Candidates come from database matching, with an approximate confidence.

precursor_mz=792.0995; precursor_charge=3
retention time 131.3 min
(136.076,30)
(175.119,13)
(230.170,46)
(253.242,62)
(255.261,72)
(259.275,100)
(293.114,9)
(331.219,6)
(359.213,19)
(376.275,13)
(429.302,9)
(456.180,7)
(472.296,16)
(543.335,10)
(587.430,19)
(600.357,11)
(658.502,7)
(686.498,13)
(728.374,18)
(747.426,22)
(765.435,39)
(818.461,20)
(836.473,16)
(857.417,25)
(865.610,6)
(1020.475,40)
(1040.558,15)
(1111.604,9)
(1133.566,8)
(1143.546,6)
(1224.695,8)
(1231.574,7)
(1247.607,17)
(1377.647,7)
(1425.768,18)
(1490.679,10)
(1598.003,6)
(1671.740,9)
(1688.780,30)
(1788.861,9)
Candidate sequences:
- (+229.16)-K(+229.16)VPTNENLYEYYLNR (0.99)
Molecular formula: C103[13C]8H170N24[15N]2O31
Intensity explained: 35%
Protein match: Dynein heavy chain, axonemal (MGAL_10B085544, A0A8B6FT09)
Annotation:
175.119,y1
728.374,y5
857.417,y6
1020.475,y7
1133.566,y8
1247.607,y9
1688.780,y13
587.430,b1
686.498,b2
1224.695,b7-NH3
658.502,a2
456.180,int. YEY
136.076,Y immonium
230.170,whole tag

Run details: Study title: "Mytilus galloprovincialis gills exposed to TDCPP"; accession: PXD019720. The specimen is from Mytilus galloprovincialis. Proteins were subjected to digestion with trypsin. Source instrument: LTQ Orbitrap Elite.